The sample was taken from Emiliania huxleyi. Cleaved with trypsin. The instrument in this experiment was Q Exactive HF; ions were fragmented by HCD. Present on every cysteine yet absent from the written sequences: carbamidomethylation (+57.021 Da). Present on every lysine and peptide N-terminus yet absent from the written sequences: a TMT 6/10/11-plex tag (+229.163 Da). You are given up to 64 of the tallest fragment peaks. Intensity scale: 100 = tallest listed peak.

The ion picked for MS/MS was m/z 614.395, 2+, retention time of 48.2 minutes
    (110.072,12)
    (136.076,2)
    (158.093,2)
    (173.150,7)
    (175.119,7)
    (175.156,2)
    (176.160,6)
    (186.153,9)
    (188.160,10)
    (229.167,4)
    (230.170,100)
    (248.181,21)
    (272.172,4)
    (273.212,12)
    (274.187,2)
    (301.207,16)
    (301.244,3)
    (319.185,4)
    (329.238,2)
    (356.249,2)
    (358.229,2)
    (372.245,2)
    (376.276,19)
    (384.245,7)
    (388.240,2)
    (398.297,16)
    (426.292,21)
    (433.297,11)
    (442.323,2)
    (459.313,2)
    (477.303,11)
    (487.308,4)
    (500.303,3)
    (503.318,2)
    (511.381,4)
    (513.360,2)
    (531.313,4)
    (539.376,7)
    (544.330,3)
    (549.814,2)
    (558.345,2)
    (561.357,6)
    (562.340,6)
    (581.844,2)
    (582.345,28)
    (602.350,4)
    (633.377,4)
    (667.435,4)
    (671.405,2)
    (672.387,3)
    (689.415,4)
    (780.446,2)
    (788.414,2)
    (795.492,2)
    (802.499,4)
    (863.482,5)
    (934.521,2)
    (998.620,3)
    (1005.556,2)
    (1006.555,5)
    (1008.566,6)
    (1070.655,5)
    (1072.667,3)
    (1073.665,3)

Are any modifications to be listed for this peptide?
No modification to report.

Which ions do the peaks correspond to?
376.276 y1 | 433.297 y2 | 561.357 y3 | 689.415 y4 | 802.499 y5 | 426.292 b2 | 539.376 b3 | 667.435 b4 | 795.492 b5 | 544.330 y3-NH3 | 671.405 y4-H2O | 672.387 y4-NH3 | 398.297 a2 | 511.381 a3 | 230.170 cleaved tag

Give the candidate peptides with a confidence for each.
  PVIQQGK, 0.99